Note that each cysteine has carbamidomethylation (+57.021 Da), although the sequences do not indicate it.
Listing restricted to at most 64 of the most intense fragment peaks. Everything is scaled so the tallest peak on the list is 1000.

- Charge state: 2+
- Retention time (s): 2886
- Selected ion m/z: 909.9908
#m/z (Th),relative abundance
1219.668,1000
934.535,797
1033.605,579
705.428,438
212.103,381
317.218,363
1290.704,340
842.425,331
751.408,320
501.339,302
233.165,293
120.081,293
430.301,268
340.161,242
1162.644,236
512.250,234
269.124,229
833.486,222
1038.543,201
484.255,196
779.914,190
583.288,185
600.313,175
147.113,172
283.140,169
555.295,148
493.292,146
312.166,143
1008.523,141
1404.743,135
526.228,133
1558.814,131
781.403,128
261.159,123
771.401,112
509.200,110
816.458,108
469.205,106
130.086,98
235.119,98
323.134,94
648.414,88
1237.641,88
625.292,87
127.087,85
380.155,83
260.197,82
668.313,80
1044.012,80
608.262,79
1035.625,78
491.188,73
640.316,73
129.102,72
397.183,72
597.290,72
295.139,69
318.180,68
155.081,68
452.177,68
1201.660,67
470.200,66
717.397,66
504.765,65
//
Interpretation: FLGPNAGEVTQGFALGIK
ID confidence: secure, 99%
Modifications: none; Formula: C84H131N21O24; Error: -0.3 ppm; Explained intensity: 74%; Protein: Thioredoxin reductase 2, mitochondrial (TXNRD2, Q9NNW7); Protein's organism: Homo sapiens; Neutral mass: 1817.967 Da; Order not fixed by the main ion series: F1-L2
Labelled peaks: 147.113 -> y1, 260.197 -> y2, 317.218 -> y3, 430.301 -> y4, 501.339 -> y5, 648.414 -> y6, 705.428 -> y7, 833.486 -> y8, 934.535 -> y9, 1033.605 -> y10, 1162.644 -> y11, 1219.668 -> y12, 1290.704 -> y13, 1404.743 -> y14, 751.408 -> y15 2+, 1558.814 -> y16, 779.914 -> y16 2+, 261.159 -> b2, 318.180 -> b3, 600.313 -> b6, 129.102 -> y1-H2O, 130.086 -> y1-NH3, 816.458 -> y8-NH3, 1201.660 -> y12-H2O, 771.401 -> y16-NH3 2+, 512.250 -> b5-NH3, 583.288 -> b6-NH3, 233.165 -> a2, 127.087 -> internal GP-CO, 155.081 -> internal GP, 212.103 -> internal PN, 269.124 -> internal GPN, 283.140 -> internal PNA, 340.161 -> internal GPNA, 469.205 -> internal PNAGE, 120.081 -> imm(F)

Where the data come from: The sample comes from Homo sapiens. For these spectra the fragmentation method was HCD.